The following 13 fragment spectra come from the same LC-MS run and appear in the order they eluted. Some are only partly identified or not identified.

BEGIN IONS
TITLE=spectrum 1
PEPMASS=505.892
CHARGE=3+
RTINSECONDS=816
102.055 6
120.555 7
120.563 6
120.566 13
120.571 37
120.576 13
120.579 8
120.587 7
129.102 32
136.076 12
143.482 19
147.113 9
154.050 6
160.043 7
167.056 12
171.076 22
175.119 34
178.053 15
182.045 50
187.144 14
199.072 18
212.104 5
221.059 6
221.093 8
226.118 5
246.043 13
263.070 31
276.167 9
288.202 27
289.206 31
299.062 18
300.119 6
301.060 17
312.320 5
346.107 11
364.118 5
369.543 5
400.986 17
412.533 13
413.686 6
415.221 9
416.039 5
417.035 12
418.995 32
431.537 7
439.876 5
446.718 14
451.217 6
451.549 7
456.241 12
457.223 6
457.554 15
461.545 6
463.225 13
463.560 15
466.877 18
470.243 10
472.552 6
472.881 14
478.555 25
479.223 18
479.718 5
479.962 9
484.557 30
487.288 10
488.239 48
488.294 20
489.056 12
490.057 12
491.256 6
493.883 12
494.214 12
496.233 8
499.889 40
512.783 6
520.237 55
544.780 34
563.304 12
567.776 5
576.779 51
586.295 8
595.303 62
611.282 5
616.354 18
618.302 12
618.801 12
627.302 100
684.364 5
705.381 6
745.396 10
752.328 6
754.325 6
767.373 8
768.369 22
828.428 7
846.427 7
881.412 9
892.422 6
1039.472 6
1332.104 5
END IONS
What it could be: {"DM[+15.9949]TIMM[+31.9898]EQGQKR": "60%", "DM[+15.9949]TIM[+31.9898]MEQGQKR": "25%"}
The peaks do not settle the modification site.
Annotation for the leading candidate:
mz,ion
175.119,y1
488.294,y4
616.354,y5
745.396,y6
1039.472,y8
520.237,y8++
576.779,y9++
627.302,y10++
263.070,b2
364.118,b3
567.776,y9-H2O++
618.302,y10-H2O++
199.072,b2-CH4SO
300.119,b3-CH4SO
346.107,b3-H2O
484.557,precursor-CH4SO+++
499.889,precursor-H2O+++
102.055,immonium E
618.801,y10-H2O++ 13C

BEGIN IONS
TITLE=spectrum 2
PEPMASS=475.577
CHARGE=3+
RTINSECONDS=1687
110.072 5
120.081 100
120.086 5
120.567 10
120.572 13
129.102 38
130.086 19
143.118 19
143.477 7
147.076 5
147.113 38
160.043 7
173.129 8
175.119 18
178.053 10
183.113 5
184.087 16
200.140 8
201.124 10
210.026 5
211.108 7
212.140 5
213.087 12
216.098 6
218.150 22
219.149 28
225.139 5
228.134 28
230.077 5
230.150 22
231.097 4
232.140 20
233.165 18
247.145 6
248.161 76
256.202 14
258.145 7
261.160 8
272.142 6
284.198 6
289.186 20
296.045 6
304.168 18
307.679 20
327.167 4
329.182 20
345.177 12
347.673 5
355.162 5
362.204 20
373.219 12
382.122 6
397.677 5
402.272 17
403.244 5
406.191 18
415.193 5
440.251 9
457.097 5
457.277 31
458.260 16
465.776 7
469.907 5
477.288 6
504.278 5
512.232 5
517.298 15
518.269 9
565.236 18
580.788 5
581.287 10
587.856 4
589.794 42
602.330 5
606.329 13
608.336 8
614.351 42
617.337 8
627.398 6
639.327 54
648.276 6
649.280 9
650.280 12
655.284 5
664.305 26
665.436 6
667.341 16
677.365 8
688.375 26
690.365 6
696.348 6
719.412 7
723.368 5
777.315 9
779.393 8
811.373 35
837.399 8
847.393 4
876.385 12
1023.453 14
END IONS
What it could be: not identified

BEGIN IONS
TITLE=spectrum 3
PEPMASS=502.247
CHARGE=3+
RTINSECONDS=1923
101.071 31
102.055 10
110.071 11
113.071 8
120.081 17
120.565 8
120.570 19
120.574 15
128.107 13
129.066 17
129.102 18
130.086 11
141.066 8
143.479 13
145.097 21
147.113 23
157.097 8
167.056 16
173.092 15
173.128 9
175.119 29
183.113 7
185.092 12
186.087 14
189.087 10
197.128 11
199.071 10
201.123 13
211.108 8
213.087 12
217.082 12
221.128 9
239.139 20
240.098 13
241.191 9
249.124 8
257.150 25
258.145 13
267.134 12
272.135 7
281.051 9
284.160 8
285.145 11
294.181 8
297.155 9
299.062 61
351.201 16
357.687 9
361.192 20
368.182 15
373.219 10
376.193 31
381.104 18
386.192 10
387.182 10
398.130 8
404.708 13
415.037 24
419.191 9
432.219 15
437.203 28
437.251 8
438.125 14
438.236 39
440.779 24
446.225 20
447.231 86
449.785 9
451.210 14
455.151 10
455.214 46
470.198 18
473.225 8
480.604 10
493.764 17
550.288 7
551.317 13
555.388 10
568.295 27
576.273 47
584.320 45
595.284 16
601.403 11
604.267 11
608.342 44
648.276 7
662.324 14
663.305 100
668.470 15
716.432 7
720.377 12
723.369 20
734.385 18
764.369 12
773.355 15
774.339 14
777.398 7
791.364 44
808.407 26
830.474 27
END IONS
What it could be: {"[+42.0106]-ELTSLQQSEASNR": "80%"}
Annotation:
mz,ion
175.119,y1
376.193,y3
447.231,y4
576.273,y5
663.305,y6
791.364,y7
285.145,b2
386.192,b3
473.225,b4
272.135,y2-NH3
773.355,y7-H2O
774.339,y7-NH3
387.182,y7-H2O++
451.210,y8-H2O++
267.134,b2-H2O
368.182,b3-H2O
455.214,b4-H2O
568.295,b5-H2O
257.150,a2
101.071,immonium Q
102.055,immonium E

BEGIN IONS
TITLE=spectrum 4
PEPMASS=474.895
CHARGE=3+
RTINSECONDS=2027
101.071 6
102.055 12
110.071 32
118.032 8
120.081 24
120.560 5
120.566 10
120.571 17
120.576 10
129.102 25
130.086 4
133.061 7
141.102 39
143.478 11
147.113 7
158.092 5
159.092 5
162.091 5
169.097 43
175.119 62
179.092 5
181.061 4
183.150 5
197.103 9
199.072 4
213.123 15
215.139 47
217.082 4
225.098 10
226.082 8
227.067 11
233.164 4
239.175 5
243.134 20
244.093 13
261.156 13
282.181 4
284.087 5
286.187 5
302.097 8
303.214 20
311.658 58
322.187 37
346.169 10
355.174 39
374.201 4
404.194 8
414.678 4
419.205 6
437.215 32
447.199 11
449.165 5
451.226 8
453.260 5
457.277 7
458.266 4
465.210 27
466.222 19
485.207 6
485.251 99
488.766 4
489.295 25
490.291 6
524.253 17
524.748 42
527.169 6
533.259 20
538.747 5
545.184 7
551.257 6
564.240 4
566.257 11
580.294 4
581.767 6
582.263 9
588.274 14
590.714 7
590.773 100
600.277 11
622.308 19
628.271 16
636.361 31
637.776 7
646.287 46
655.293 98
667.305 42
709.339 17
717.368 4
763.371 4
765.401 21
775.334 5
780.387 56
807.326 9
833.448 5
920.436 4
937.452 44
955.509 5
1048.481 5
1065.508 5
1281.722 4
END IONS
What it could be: {"IEDQD[+57.0215]EFWKR": "75%"}
Annotation:
mz,ion
175.119,y1
303.214,y2
489.295,y3
636.361,y4
765.401,y5
937.452,y6
1065.508,y7
533.259,y7++
590.773,y8++
655.293,y9++
243.134,b2
158.092,y1-NH3
286.187,y2-NH3
374.201,y5-H2O++
1048.481,y7-NH3
524.253,y7-H2O++
524.748,y7-NH3++
581.767,y8-H2O++
582.263,y8-NH3++
646.287,y9-H2O++
215.139,a2
449.165,int D[+57.0215]EF
545.184,int EDQD[+57.0215]
101.071,immonium Q
102.055,immonium E
120.081,immonium F
159.092,immonium W

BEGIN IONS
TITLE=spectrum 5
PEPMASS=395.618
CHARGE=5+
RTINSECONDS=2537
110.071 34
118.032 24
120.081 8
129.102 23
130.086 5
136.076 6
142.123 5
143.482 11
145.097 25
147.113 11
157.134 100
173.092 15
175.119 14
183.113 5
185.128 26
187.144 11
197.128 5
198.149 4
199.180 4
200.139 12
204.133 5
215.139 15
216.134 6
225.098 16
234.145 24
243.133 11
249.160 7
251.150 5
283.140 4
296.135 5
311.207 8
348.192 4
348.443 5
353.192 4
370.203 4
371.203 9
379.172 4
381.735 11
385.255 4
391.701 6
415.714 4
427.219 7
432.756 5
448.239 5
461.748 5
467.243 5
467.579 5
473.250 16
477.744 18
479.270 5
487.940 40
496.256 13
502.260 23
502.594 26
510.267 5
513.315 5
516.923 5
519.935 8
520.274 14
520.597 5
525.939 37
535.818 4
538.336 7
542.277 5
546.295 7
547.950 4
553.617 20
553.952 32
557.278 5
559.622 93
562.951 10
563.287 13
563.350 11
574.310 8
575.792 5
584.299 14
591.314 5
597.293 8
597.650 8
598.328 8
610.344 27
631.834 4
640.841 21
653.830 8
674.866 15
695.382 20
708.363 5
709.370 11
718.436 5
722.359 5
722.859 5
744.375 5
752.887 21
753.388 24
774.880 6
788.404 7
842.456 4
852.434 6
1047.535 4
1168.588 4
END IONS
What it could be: {"LALTASHINQMVPNIHSK": "75%"}
Annotation:
mz,ion
147.113,y1
234.145,y2
371.203,y3
598.328,y5
695.382,y6
348.192,y6++
584.299,y10++
640.841,y11++
709.370,y12++
473.250,y12+++
752.887,y13++
502.260,y13+++
788.404,y14++
525.939,y14+++
559.622,y15+++
185.128,b2
129.102,y1-H2O
130.086,y1-NH3
216.134,y2-H2O
353.192,y3-H2O
575.792,y10-NH3++
744.375,y13-NH3++
631.834,b12-NH3++
157.134,a2
145.097,int TA-CO
173.092,int TA
187.144,int LT-CO
197.128,int VP
215.139,int LT
225.098,int SH
251.150,int HI
296.135,int ASH
110.071,immonium H
502.594,y13+++ 13C
753.388,y13++ 13C

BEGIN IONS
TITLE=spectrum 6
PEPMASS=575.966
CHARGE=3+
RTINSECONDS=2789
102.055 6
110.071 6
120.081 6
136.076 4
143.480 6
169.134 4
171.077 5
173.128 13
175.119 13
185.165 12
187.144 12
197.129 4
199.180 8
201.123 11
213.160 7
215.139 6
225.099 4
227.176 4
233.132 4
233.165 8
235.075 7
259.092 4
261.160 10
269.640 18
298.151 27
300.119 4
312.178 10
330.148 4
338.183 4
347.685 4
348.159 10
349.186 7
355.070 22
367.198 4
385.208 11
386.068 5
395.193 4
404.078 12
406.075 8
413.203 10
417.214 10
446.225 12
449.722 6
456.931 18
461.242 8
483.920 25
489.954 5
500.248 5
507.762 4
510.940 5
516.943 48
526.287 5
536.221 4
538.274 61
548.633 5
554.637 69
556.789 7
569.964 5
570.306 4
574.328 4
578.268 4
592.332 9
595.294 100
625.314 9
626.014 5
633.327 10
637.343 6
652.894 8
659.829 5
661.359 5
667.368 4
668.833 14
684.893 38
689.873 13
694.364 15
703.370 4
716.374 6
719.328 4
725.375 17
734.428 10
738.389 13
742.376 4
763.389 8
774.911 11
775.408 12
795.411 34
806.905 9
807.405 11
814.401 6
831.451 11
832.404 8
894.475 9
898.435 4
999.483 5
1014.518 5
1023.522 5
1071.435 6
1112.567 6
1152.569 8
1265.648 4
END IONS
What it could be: {"LSM[+15.9949]IIEEVTVPE[+57.0215]HR": "65%", "LSM[+15.9949]IIEEVTVPEH[+57.0215]R": "5%"}
The peaks do not settle the modification site.
Annotation for the leading candidate:
mz,ion
175.119,y1
312.178,y2
595.294,y4
298.151,y4++
694.364,y5
347.685,y5++
795.411,y6
894.475,y7
1023.522,y8
1152.569,y9
1265.648,y10
633.327,y10++
689.873,y11++
763.389,y12++
806.905,y13++
538.274,y13+++
201.123,b2
348.159,b3
461.242,b4
574.328,b5
703.370,b6
832.404,b7
578.268,y4-NH3
330.148,b3-H2O
814.401,b7-H2O
1014.518,b9-H2O
173.128,a2
554.637,precursor-CH4SO+++
569.964,precursor-H2O+++
102.055,immonium E
110.071,immonium H
807.405,y13++ 13C

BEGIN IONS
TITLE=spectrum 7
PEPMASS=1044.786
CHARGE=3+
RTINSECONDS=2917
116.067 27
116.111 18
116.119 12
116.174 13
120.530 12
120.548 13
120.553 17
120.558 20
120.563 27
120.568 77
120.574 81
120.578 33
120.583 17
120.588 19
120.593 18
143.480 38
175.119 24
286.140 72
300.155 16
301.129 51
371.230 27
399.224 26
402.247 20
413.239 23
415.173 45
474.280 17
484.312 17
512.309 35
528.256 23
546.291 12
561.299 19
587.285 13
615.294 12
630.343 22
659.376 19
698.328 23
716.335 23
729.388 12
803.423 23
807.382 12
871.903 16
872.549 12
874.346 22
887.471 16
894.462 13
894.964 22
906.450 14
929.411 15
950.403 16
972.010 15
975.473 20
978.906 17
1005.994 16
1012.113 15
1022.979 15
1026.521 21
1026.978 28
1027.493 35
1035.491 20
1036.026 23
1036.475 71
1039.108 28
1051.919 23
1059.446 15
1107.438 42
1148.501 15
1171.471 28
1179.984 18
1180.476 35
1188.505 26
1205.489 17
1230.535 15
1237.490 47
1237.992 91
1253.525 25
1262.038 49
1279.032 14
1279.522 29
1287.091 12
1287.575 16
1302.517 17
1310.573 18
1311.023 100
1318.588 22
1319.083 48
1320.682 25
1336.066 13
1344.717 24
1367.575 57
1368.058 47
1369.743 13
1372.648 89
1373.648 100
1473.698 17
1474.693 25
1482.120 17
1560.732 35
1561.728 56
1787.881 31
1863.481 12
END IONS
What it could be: {"VADILFNEQM[+15.9949]DET[+79.9663]EVEERNEQDVQR": "85%"}
Formula: C125H199N36O54PS | Bond coverage: 10 of 24
Annotation:
mz,ion
175.119,y1
402.247,y3
587.285,y9++
1051.919,y16++
1180.476,y18++
1237.490,y19++
1311.023,y20++
1367.575,y21++
286.140,b3
399.224,b4
512.309,b5
659.376,b6
1179.984,b19++
1026.521,y8-H2O
1027.493,y8-NH3
807.382,y13-H3PO4++
871.903,y14-H3PO4++
929.411,y15-H3PO4++
1107.438,y17-NH3++
1188.505,y19-H3PO4++
1205.489,y19-CH4SO++
1262.038,y20-H3PO4++
1279.032,y20-CH4SO++
1302.517,y20-NH3++
1318.588,y21-H3PO4++
1171.471,b19-NH3++
371.230,a4
484.312,a5
1039.108,precursor-NH3+++
300.155,int ADI
413.239,int ADIL
528.256,int RNEQ
1237.992,y19++ 13C
1319.083,y21-H3PO4++ 13C

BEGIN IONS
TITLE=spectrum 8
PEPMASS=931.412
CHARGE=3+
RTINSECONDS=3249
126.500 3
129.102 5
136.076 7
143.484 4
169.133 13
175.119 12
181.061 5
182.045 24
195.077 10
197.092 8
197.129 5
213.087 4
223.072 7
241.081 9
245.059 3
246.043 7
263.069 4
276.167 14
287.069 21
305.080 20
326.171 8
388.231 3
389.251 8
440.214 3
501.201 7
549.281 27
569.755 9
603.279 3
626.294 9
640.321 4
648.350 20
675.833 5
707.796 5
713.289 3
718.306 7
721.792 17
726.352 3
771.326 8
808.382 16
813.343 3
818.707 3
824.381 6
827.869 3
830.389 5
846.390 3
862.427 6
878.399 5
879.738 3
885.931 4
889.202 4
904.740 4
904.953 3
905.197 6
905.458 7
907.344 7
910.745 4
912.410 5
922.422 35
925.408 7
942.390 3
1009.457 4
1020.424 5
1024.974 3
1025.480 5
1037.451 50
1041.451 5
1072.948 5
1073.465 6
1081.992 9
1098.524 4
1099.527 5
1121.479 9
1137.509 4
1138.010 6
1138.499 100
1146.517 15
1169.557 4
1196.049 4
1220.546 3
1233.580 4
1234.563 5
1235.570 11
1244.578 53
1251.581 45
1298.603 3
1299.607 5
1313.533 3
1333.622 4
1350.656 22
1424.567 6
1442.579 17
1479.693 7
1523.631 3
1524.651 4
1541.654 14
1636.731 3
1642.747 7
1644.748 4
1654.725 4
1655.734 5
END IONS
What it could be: {"[+42.0106]-DM[+15.9949]PVENYDKYEVLTDNC[+57.0215]VC[+57.0215]ITR": "35%"}
Annotation:
mz,ion
175.119,y1
276.167,y2
389.251,y3
549.281,y4
648.350,y5
808.382,y6
922.422,y7
1037.451,y8
1138.499,y9
569.755,y9++
1251.581,y10
626.294,y10++
1350.656,y11
675.833,y11++
1479.693,y12
1642.747,y13
885.931,y14++
1024.974,y16++
1081.992,y17++
1146.517,y18++
1196.049,y19++
1244.578,y20++
305.080,b2
501.201,b4
907.344,b7
1313.533,b10
1442.579,b11
721.792,b11++
1541.654,b12
771.326,b12++
1654.725,b13
827.869,b13++
878.399,b14++
1072.948,b17++
1020.424,y8-NH3
1121.479,y9-NH3
1233.580,y10-H2O
1234.563,y10-NH3
1333.622,y11-NH3
1137.509,y18-H2O++
1138.010,y18-NH3++
1235.570,y20-H2O++
241.081,b2-CH4SO
287.069,b2-H2O
1424.567,b11-H2O
1523.631,b12-H2O
1636.731,b13-H2O
925.408,precursor-H2O+++
169.133,int PV-CO
197.129,int PV
326.171,int PVE
440.214,int PVEN
603.279,int PVENY
718.306,int PVENYD
136.076,immonium Y
1025.480,y16++ 13C
1655.734,b13 13C

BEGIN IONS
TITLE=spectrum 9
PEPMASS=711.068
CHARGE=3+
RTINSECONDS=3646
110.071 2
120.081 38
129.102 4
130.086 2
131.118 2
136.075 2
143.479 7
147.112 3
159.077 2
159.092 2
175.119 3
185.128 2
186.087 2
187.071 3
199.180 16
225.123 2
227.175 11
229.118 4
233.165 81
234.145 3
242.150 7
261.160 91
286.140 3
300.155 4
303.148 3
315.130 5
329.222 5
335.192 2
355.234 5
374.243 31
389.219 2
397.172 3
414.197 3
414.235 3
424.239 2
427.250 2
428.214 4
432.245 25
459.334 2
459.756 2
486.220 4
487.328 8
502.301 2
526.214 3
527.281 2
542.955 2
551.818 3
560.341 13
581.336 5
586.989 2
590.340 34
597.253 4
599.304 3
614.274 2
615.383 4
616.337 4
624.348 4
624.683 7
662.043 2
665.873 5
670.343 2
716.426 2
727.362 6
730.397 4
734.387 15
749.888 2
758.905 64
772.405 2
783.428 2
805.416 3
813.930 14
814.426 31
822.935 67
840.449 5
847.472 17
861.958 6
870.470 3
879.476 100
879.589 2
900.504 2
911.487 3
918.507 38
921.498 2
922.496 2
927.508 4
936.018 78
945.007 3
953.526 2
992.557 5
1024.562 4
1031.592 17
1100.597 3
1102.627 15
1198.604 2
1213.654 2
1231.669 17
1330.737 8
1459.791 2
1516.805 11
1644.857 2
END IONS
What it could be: not identified

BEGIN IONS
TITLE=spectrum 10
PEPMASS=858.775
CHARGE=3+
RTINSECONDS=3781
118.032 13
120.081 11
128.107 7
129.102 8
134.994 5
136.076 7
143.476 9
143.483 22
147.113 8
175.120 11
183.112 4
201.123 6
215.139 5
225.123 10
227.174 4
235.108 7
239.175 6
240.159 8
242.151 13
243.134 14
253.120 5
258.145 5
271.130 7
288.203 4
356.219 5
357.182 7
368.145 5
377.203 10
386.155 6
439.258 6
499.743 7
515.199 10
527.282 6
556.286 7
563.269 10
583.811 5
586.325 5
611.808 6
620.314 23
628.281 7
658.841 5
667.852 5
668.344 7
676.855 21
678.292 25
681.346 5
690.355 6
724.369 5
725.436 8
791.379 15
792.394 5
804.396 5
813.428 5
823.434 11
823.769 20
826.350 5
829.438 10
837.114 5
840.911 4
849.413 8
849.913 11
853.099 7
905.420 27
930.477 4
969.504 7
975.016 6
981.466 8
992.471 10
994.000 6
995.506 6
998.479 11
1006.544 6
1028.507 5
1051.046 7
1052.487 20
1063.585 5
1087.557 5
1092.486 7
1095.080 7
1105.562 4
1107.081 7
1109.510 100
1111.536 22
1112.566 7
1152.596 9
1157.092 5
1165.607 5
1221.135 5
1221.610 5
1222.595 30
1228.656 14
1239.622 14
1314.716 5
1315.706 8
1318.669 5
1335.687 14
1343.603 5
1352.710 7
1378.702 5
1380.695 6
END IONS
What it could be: {"[+42.0106]-EVDEINKQLQLLGFNIDADTEK": "70%"}
Annotation:
mz,ion
147.113,y1
377.203,y3
563.269,y5
678.292,y6
791.379,y7
905.420,y8
1052.487,y9
1109.510,y10
1222.595,y11
611.808,y11++
1335.687,y12
668.344,y12++
1095.080,y19++
1152.596,y20++
271.130,b2
386.155,b3
515.199,b4
628.281,b5
998.479,b8
499.743,b8++
556.286,b9++
1239.622,b10
620.314,b10++
1352.710,b11
676.855,b11++
129.102,y1-H2O
258.145,y2-H2O
1092.486,y10-NH3
253.120,b2-H2O
368.145,b3-H2O
1221.610,b10-H2O
667.852,b11-H2O++
243.134,a2
853.099,precursor-NH3+++
227.174,int LL
242.151,int QL
120.081,immonium F

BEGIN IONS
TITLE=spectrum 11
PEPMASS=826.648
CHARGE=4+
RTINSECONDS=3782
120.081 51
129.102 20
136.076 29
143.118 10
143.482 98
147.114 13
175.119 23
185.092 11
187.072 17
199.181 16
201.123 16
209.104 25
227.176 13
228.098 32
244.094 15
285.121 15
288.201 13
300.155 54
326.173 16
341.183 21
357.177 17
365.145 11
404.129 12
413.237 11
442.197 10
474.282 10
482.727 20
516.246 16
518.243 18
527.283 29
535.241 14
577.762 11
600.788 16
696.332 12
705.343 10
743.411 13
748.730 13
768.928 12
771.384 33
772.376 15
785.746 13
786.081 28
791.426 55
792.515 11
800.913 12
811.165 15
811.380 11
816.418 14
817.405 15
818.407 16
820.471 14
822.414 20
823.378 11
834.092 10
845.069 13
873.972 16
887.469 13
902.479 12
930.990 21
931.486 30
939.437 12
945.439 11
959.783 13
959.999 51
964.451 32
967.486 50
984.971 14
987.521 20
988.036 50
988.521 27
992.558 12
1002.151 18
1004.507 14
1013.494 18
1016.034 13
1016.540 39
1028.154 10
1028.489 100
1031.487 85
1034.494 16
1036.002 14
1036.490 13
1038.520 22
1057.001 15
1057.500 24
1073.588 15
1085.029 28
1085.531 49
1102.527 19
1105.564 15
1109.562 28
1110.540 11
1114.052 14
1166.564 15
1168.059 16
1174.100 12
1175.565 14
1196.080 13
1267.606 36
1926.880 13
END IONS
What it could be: {"ADLLSD[+57.0215]VSNYISADDTAHDLKDANIDWLR": "35%"}
Annotation:
mz,ion
175.119,y1
288.201,y2
474.282,y3
887.469,y7
984.971,y17++
1028.489,y18++
1085.029,y19++
1166.564,y20++
845.069,y22+++
964.451,y25+++
1002.151,y26+++
187.072,b2
300.155,b3
413.237,b4
771.384,b7
136.076,immonium Y
1085.531,y19++ 13C

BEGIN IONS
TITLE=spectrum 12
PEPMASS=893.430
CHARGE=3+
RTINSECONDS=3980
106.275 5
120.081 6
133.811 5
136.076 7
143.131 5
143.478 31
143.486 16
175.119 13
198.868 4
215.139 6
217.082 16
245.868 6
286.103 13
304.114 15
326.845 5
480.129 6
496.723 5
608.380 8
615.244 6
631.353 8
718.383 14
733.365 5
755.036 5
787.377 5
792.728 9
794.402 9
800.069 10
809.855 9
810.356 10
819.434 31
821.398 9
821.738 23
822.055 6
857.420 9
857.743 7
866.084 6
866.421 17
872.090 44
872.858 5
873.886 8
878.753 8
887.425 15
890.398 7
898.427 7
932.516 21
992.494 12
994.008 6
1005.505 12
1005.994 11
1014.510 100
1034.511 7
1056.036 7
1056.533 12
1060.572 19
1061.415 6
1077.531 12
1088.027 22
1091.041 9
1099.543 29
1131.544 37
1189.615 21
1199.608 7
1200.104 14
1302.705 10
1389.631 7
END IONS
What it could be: no peptide assigned

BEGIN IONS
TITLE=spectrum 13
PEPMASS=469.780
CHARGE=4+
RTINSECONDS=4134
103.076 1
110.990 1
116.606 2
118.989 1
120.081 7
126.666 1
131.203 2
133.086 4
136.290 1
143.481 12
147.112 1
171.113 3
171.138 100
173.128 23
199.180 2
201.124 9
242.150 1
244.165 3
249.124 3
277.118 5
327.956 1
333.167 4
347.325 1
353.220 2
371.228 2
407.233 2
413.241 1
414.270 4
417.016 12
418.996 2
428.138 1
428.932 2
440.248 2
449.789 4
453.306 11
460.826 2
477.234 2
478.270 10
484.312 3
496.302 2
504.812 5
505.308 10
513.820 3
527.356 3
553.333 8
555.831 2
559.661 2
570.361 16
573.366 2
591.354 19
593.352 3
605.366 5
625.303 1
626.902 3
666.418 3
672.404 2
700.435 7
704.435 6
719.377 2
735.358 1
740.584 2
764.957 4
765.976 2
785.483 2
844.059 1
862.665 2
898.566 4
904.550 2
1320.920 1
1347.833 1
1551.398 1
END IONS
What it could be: {"TVFEFLIQLLK[+57.0215]DKPK": "30%", "TVFEFLIQLLKDK[+57.0215]PK": "30%", "TVFEFLIQLLKD[+57.0215]KPK": "10%"}
The peaks do not settle the modification site.
Annotation for the leading candidate:
mz,ion
147.112,y1
244.165,y2
672.404,y5
785.483,y6
898.566,y7
449.789,y7++
513.820,y8++
570.361,y9++
626.902,y10++
700.435,y11++
764.957,y12++
201.124,b2
477.234,b4
504.812,y8-H2O++
505.308,y8-NH3++
719.377,b6-H2O
173.128,a2
120.081,immonium F

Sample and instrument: The specimen is from Caenorhabditis elegans. Sample details: treatment: BS3 cross-linking; dose: 0.5 mM BS3; extract: in-gel trypsin digest of cross-linked bands. Proteolysis: trypsin. MS instrument: Orbitrap Ascend.